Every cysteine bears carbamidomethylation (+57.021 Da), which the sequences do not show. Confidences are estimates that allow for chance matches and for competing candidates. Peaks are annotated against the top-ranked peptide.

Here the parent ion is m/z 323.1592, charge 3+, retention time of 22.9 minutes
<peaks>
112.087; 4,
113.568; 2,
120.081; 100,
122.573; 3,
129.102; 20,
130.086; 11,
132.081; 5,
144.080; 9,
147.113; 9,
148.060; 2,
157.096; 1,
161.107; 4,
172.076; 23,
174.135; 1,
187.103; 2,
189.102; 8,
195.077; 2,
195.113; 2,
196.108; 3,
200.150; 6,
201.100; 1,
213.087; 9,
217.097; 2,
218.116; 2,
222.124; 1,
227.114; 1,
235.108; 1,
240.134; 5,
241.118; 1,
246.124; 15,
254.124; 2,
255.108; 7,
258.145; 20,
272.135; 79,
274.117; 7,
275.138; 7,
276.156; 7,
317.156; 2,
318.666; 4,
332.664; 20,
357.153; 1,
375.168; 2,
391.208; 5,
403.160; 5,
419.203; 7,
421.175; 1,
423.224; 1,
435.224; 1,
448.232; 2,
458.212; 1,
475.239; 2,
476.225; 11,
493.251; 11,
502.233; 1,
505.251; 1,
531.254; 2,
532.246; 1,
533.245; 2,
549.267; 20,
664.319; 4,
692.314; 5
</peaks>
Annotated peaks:
112.087 → imm. R-NH3
120.081 → imm. F
129.102 → y_1-H2O
130.086 → y_1-NH3
147.113 → y_1
189.102 → int. S[Dehydrated]F-CO
201.100 → b_3-H2O^2
217.097 → int. S[Dehydrated]F
254.124 → b_2-H2O
255.108 → b_2-NH3
258.145 → y_2-H2O
272.135 → b_2
274.117 → int. FGS[Dehydrated]
275.138 → y_5^2
276.156 → y_2
317.156 → prec-H2O^3
391.208 → a_3
403.160 → int. GS[Dehydrated]FE
419.203 → b_3
423.224 → y_3
448.232 → a_4
458.212 → b_4-H2O
476.225 → b_4
531.254 → y_5-H2O
532.246 → y_5-NH3
549.267 → y_5
664.319 → a_6
692.314 → b_6
Top hit: RDFGS[Dehydrated]FEK, good, 85%
Elemental formula: C44H62N12O13; Calculated monoisotopic mass: 966.4559 Da; Error: -0.2 ppm; Explained intensity: 71%; Bond coverage: 6 of 7; Organism: Mus musculus; Precursor neutral mass: 966.456 Da

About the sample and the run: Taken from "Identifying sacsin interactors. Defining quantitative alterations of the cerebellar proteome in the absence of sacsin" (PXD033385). Species listed for the study: Homo sapiens and Mus musculus. Experimental condition: strain: C57BL/6; material: cerebellum; genotype: wild type; extract: whole tissue lysate (8 M urea); method: Orbitrap Exploris 480. The protein sample was treated with trypsin for digestion. Spectra were acquired by HCD fragmentation.